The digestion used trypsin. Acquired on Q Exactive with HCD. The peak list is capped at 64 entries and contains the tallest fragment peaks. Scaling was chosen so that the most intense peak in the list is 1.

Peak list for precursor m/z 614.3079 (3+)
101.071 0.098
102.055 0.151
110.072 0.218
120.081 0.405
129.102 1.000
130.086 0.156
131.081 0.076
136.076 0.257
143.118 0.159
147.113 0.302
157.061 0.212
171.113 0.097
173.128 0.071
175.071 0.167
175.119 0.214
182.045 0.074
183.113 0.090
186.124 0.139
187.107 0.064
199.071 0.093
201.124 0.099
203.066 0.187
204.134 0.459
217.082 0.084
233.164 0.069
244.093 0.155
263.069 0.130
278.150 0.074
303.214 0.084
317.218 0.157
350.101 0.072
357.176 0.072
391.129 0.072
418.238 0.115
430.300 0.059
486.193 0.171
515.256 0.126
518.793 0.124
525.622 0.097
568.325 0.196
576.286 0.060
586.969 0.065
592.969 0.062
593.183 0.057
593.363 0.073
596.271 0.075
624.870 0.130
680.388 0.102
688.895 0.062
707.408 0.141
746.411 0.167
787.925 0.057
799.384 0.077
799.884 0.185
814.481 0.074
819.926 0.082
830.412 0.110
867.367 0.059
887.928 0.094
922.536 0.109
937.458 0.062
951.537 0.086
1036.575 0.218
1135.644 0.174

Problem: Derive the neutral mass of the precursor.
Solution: Take the m/z, subtract 1.00728, multiply what remains by 3, and you get 1839.902 Da.

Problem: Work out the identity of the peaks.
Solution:
147.113 → y1 +K
204.134 → y2 +G
317.218 → y3 +I
430.300 → y4 +L
593.363 → y5 +Y
707.408 → y6 +N
922.536 → y8 +SK
1036.575 → y9 +N
518.793 → y9²⁺
1135.644 → y10 +V
568.325 → y10²⁺
624.870 → y11²⁺ +I
688.895 → y12²⁺ +Q
746.411 → y13²⁺ +D
819.926 → y14²⁺ +M[Oxidation]
203.066 → b2 +SD
350.101 → b3 +M[Oxidation]
593.183 → b5 +DQ
129.102 → y1-H2O
130.086 → y1-NH3
186.124 → y2-H2O
187.107 → y2-NH3
680.388 → y12-NH3²⁺
787.925 → y14-CH4SO²⁺
175.071 → a2
357.176 → int. DQI
391.129 → int. M[Oxidation]DQ
101.071 → Imm-Q
136.076 → Imm-Y

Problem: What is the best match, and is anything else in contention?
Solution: SDM[Oxidation]DQIVNSKNYLIGK - 0.99

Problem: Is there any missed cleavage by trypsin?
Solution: 1 found, after K10.